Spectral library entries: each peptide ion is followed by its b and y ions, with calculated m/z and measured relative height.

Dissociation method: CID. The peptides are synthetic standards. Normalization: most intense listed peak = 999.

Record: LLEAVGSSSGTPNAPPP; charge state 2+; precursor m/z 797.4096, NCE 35
1480.73[1] y16+
1381.70[79] b15+
1367.64[2] y15+
1284.64[999] b14+
1238.60[45] y14+
1213.61[36] b13+
1167.56[129] y13+
1099.56[4] b12+
1068.50[213] y12+
1011.47[41] y11+
1002.51[551] b11+
924.44[250] y10+
901.46[56] b10+
844.44[70] b9+
837.41[202] y9+
757.41[238] b8+
750.38[109] y8+
693.36[63] y7+
670.38[296] b7+
592.31[562] y6+
583.34[28] b6+
526.32[144] b5+
495.26[4] y5+
427.26[73] b4+
381.21[18] y4+
356.22[33] b3+
310.18[645] y3+
227.18[4] b2+

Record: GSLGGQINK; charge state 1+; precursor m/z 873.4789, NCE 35
816.46[86] y8+
729.43[778] y7+
727.37[289] b8+
616.34[999] y6+
613.33[649] b7+
559.32[337] y5+
502.30[227] y4+
500.25[319] b6+
374.24[459] y3+
372.19[47] b5+
315.17[49] b4+
261.16[89] y2+
258.14[20] b3+

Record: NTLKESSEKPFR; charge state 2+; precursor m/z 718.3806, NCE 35
1261.64[88] b11+
1220.66[98] y10+
1114.57[14] b10+
1107.58[367] y9+
1017.52[204] b9+
979.48[999] y8+
889.43[218] b8+
850.44[598] y7+
763.41[238] y6+
760.38[41] b7+
676.38[208] y5+
673.35[144] b6+
661.36[270] y11++
631.32[151] b11++
610.84[426] y10++
586.32[311] b5+
554.29[477] y9++
547.34[627] y4+
509.26[31] b9++
490.25[37] y8++
457.28[97] b4+
445.22[5] b8++
425.72[12] y7++
419.24[419] y3+
382.21[13] y6++
329.18[124] b3+
322.19[36] y2+
216.10[47] b2+

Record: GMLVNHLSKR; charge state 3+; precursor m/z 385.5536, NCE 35
765.41[1] b7+
754.43[2] y6+
652.32[2] b6+
640.39[2] y5+
549.32[6] y9++
515.26[1] b5+
503.33[3] y4+
483.80[999] y8++
427.25[297] y7++
401.22[6] b4+
390.25[5] y3+
377.72[105] y6++
326.67[2] b6++
320.70[15] y5++
303.21[9] y2+
302.15[48] b3+
252.17[3] y4++
195.63[2] y3++
189.07[126] b2+
175.12[11] y1+

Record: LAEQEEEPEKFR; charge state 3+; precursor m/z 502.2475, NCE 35
1063.51[1] y8+
1055.45[1] b9+
934.46[2] y7+
926.41[1] b8+
829.36[6] b7+
805.42[2] y6+
700.31[21] b6+
696.33[218] y11++
676.38[16] y5+
665.81[1] b11++
660.81[999] y10++
596.29[157] y9++
592.28[1] b10++
579.32[3] y4+
571.27[11] b5+
532.26[121] y8++
467.74[66] y7++
450.28[6] y3+
442.23[12] b4+
403.21[43] y6++
338.69[46] y5++
322.19[2] y2+
314.17[18] b3+
290.17[1] y4++
225.64[2] y3++
185.13[75] b2+
175.12[1] y1+

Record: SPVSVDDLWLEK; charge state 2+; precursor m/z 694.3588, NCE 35
1300.68[3] y11+
1241.60[76] b11+
1203.63[226] y10+
1112.56[60] b10+
1104.56[999] y9+
1017.53[406] y8+
999.48[174] b9+
918.46[860] y7+
813.40[106] b8+
803.43[204] y6+
700.31[22] b7+
688.40[70] y5+
650.84[265] y11++
602.32[186] y10++
585.29[143] b6+
575.32[311] y4+
509.27[29] y8++
470.26[109] b5+
402.22[11] y6++
389.24[150] y3+
371.19[124] b4+
284.16[207] b3+
276.16[55] y2+

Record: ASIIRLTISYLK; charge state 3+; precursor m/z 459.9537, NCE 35
955.59[1] b9+
868.56[1] b8+
837.51[6] y7+
755.48[13] b7+
724.42[14] y6+
654.43[190] b6+
653.91[190] y11++
623.38[96] y5+
616.37[6] b11++
610.39[999] y10++
559.83[58] b10++
553.85[497] y9++
541.35[14] b5+
510.29[77] y4+
497.31[70] y8++
478.30[9] b9++
434.78[27] b8++
423.26[29] y3+
419.26[7] y7++
385.24[17] b4+
378.24[94] b7++
362.72[11] y6++
327.72[12] b6++
312.19[17] y5++
272.16[16] b3+
271.18[6] b5++
260.20[4] y2+
255.65[6] y4++
159.08[77] b2+
147.11[8] y1+

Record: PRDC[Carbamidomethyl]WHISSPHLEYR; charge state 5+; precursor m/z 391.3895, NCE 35
965.44[1] b7+
901.45[3] y7+
852.36[8] b6+
850.39[1] y13++
814.42[30] y6+
717.37[35] y5+
715.30[64] b5+
712.86[9] y11++
687.31[17] b11++
619.82[57] y10++
619.29[157] y14+++
618.78[157] b10++
593.61[10] b14+++
580.31[214] y4+
570.26[131] b9++
567.26[129] y13+++
551.29[84] y9++
539.25[28] b13+++
529.22[154] b4+
528.92[154] y12+++
496.24[131] b12+++
494.75[853] y8++
475.57[76] y11+++
467.22[387] y3+
458.54[290] b11+++
451.23[168] y7++
426.68[999] b6++
412.86[727] b10+++
407.71[408] y6++
380.51[80] b9+++
369.19[53] b3+
367.86[289] y9+++
359.19[274] y5++
358.15[29] b5++
351.50[170] b8+++
338.18[442] y2+
330.17[34] y8+++
322.49[56] b7+++
301.16[9] y7+++
290.66[364] y4++
284.79[71] b6+++
272.15[29] y6+++
265.11[21] b4++
254.16[38] b2+
239.79[6] y5+++
234.12[24] y3++
185.10[88] b3++
175.12[69] y1+
169.59[9] y2++
127.58[23] b2++

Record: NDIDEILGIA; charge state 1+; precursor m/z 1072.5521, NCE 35
983.50[999] b9+
870.42[233] b8+
843.48[4] y8+
813.40[91] b7+
730.40[4] y7+
700.31[76] b6+
615.37[3] y6+
587.23[12] b5+
486.33[6] y5+
458.19[11] b4+
373.24[4] y4+
343.16[2] b3+

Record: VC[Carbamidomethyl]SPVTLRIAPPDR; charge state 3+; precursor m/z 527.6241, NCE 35
1097.61[3] b10+
1026.58[1] b9+
937.56[1] y8+
913.49[1] b8+
824.47[1] y7+
757.39[1] b7+
741.40[137] y13++
703.88[4] b13++
668.37[5] y6+
661.38[999] y12++
646.36[2] b12++
644.31[1] b6+
617.87[158] y11++
597.84[1] b11++
569.34[12] y10++
555.29[5] y5+
549.31[15] b10++
543.26[2] b5+
519.81[27] y9++
513.79[4] b9++
484.25[30] y4+
469.28[6] y8++
457.25[4] b8++
387.20[2] y3+
347.14[28] b3+
278.15[1] y5++
260.11[101] b2+
242.63[8] y4++
194.10[1] y3++
175.12[8] y1+

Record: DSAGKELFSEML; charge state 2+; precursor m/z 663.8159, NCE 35
1211.60[1] y11+
1195.53[104] b11+
1124.57[34] y10+
1064.49[936] b10+
1053.53[103] y9+
996.51[61] y8+
935.45[200] b9+
868.41[94] y7+
848.41[929] b8+
739.37[96] y6+
701.35[559] b7+
626.29[531] y5+
606.30[254] y11++
598.27[999] b11++
588.26[178] b6+
562.79[212] y10++
532.75[665] b10++
527.27[51] y9++
498.76[79] y8++
479.22[379] y4+
468.23[36] b9++
459.22[137] b5+
424.71[21] b8++
392.18[58] y3+
351.18[8] b7++
331.12[29] b4+
294.63[8] b6++
274.10[13] b3+
263.14[307] y2+
203.07[10] b2+

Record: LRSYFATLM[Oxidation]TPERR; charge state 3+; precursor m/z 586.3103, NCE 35
1426.70[224] b12+
1200.61[11] b10+
1099.56[13] b9+
1019.53[4] y8+
952.53[137] b8+
918.48[7] y7+
839.44[173] b7+
822.42[45] y13++
805.40[132] y6+
791.91[213] b13++
744.37[426] y12++
738.39[108] b6+
713.86[67] b12++
700.85[215] y11++
667.36[70] b5+
658.36[82] y5+
649.33[17] b11++
619.32[50] y10++
557.32[374] y4+
550.28[999] b9++
545.79[88] y9++
520.29[55] b4+
510.27[34] y8++
476.77[158] b8++
460.26[29] y3+
459.74[36] y7++
420.22[42] b7++
403.20[52] y6++
357.22[45] b3+
334.18[15] b5++
331.22[46] y2+
329.69[62] y5++
279.16[119] y4++
270.19[147] b2+
179.12[2] b3++
175.12[132] y1+
166.11[208] y2++